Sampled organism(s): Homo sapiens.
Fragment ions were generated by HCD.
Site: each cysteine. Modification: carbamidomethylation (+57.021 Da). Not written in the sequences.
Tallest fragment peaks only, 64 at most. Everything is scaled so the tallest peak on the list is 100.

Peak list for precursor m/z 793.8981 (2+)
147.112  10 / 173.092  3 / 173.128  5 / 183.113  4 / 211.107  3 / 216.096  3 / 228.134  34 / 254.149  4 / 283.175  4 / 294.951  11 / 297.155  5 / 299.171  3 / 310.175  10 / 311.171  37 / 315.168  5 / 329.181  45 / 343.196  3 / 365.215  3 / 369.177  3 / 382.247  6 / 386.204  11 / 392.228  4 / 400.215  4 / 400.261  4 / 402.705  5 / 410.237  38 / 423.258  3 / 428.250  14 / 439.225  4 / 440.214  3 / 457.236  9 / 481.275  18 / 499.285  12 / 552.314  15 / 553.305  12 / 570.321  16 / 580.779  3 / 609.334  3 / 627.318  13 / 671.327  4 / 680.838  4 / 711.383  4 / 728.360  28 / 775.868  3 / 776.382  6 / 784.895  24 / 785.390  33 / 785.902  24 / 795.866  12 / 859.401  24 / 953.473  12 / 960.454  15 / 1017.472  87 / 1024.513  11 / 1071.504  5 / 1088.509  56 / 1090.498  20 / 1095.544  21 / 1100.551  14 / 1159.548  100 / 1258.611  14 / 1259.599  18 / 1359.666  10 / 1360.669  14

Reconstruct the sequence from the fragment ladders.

Precursor: m/z 793.8981; charge: 2+; neutral mass: 1585.782 Da.

The y ions, taken from the C-terminus, build up from water plus a proton (19.018):
y1 147.112: +128.094 = K
y2 310.175: +163.063 = Y
y3 423.258: +113.083 = L/I
y5 627.318: +204.060 = tentatively G + M(+15.99), order unknown
y6 728.360: +101.042 = T
y7 859.401: +131.041 = M
y8 960.454: +101.053 = T
y9 1017.472: +57.018 = G
y10 1088.509: +71.037 = A
y11 1159.548: +71.039 = A
y12 1258.611: +99.063 = V
y13 1359.666: +101.055 = T
Taking the last y ion from MH+ leaves 227.12 = tentatively A + R, or L/I + N, or Q + V, order unknown

b ions: N-terminus first, starting mass one proton (1.007):
b2 228.134: +227.127 = tentatively A + R, or L/I + N, or Q + V, order unknown
b3 329.181: +101.047 = T
b4 428.250: +99.069 = V
b5 499.285: +71.035 = A
b6 570.321: +71.036 = A

These singly charged ions give only part of the sequence: [gap 227.127]TVAAGTMT[gap 204.060]LYK. L stands for leucine or isoleucine, which have the same mass.

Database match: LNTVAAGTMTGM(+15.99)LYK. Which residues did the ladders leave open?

227.127 Da is LN, whose residues add up to 227.127.
204.060 Da is GM(+15.99), whose residues add up to 204.057.
Whole peptide: calculated 1585.784 Da, measured 1585.782.

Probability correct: 99%
Explained peaks: {"y1": 147.112, "b2-NH3": 211.107, "int NT": 216.096, "b2": 228.134, "int NTV-H2O": 297.155, "int VAAG": 299.171, "y2": 310.175, "b3-H2O": 311.171, "int NTV": 315.168, "b3": 329.181, "int TVAA": 343.196, "int NTVA": 386.204, "b4-H2O": 410.237, "y3": 423.258, "b4": 428.250, "b5-H2O": 481.275, "b5": 499.285, "b6-H2O": 552.314, "b6": 570.321, "b7-H2O": 609.334, "y5": 627.318, "y13-H2O(2+)": 671.327, "y6": 728.360, "p-H2O(2+)": 784.895, "p-NH3(2+)": 785.390, "y7": 859.401, "y9-CH4SO": 953.473, "y8": 960.454, "y9": 1017.472, "y10-CH4SO": 1024.513, "y10": 1088.509, "y11-CH4SO": 1095.544, "y11": 1159.548, "y12": 1258.611, "b13-H2O": 1259.599, "y13": 1359.666, "y13 iso1": 1360.669}